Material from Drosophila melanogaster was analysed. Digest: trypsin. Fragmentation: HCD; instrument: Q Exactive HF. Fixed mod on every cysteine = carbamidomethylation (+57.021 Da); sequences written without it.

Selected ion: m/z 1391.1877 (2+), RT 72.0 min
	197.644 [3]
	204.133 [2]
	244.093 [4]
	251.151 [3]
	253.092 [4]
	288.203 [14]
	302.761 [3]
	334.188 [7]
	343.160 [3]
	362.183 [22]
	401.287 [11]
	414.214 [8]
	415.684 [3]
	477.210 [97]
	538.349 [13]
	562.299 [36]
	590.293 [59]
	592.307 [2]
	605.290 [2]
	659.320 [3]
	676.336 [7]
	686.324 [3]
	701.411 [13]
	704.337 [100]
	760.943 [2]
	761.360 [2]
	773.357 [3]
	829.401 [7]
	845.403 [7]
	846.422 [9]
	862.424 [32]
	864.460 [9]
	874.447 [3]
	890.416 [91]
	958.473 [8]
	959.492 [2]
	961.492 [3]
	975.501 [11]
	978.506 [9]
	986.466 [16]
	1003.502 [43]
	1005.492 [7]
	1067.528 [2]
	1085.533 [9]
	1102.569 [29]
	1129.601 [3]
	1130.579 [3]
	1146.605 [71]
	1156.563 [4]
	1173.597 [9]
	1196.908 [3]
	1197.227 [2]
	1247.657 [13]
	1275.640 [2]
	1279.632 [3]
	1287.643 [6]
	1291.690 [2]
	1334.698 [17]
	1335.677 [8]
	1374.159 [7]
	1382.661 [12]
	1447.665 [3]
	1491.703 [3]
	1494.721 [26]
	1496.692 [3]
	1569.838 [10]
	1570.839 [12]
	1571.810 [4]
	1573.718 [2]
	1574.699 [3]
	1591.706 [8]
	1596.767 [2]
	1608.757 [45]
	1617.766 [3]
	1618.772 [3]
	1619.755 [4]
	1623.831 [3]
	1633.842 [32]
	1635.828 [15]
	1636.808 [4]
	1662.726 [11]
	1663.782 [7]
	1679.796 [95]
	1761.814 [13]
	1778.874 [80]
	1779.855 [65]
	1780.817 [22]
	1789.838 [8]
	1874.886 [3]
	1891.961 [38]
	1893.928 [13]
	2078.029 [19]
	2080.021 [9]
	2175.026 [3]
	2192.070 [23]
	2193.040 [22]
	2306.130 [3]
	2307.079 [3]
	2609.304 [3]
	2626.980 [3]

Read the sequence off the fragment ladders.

For precursor m/z 1391.1877 and charge 2+: neutral mass 2780.361 Da.

y ladder as read from the C-terminus, with water plus a proton (19.018) as the base:
y2 288.203: +269.185 = perhaps L/I + R (order unknown)
y3 401.287: +113.084 = L/I
y4 538.349: +137.062 = H
y5 701.411: +163.062 = Y
y7 978.506: +277.095 = perhaps N + Y (order unknown)
y9 1146.605: +168.099 = perhaps A + P (order unknown)
y10 1247.657: +101.052 = T
y11 1334.698: +87.041 = S
y12 1494.721: +160.023 = C(+57.02)
y13 1608.757: +114.036 = N
y14 1679.796: +71.039 = A
y15 1778.874: +99.078 = V
y16 1891.961: +113.087 = L/I
y17 2078.029: +186.068 = W
y18 2192.070: +114.041 = N
Mass difference, last y ion to MH+: 589.30 = a gap that this step does not resolve

Starting from a proton (1.007), the b series reads from the N-terminus:
b? 362.183: +361.176 = a gap that this step does not resolve
b? 477.210: +115.027 = D
b? 590.293: +113.083 = L/I
b? 704.337: +114.044 = N
b? 890.416: +186.079 = W
b? 1003.502: +113.086 = L/I
b? 1102.569: +99.067 = V
b? 1173.597: +71.028 = A
b? 1287.643: +114.046 = N
b? 1447.665: +160.022 = C(+57.02)

Result: <361.176>DLNWLVANCST<168.099><277.095>YHL<269.185>, incomplete where a mass is shown. Read L as L or I.

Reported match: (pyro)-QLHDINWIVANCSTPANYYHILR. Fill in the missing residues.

(pyro)-QLH accounts for the 361.176 gap (calc. 361.175).
PA accounts for the 168.099 gap (calc. 168.090).
NY accounts for the 277.095 gap (calc. 277.106).
LR accounts for the 269.185 gap (calc. 269.185).
Calculated mass 2780.349 Da; observed 2780.361 Da.

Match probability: 0.99
Identified fragments: 704.337 is b6+; 477.210 is b4+; 1679.796 is y14+; 890.416 is b7+; 1778.874 is y15+; 1146.605 is y9+; 590.293 is b5+; 1608.757 is y13+; 1003.502 is b8+; 1891.961 is y16+; 562.299 is a5+; 862.424 is a7+; 1102.569 is b9+; 1494.721 is y12+; 2192.070 is y18+; 362.183 is b3+; 2078.029 is y17+; 1334.698 is y11+; 986.466 is b8-NH3+; 288.203 is y2+; 701.411 is y5+; 1247.657 is y10+; 538.349 is y4+; 1382.661 is precursor-NH3++; 401.287 is y3+; 975.501 is a8+; 1173.597 is b10+; 978.506 is y7+; 1085.533 is b9-NH3+; 1335.677 is y22++; 414.214 is internal INW; 334.188 is a3+; 1287.643 is b11+; 253.092 is internal HD; 2175.026 is y18-NH3+; 1618.772 is b14-H2O+ isotope; 686.324 is b6-H2O+; 251.151 is internal LH; 1447.665 is b12+; 343.160 is internal DIN; 1617.766 is b14-H2O+; 961.492 is y7-NH3+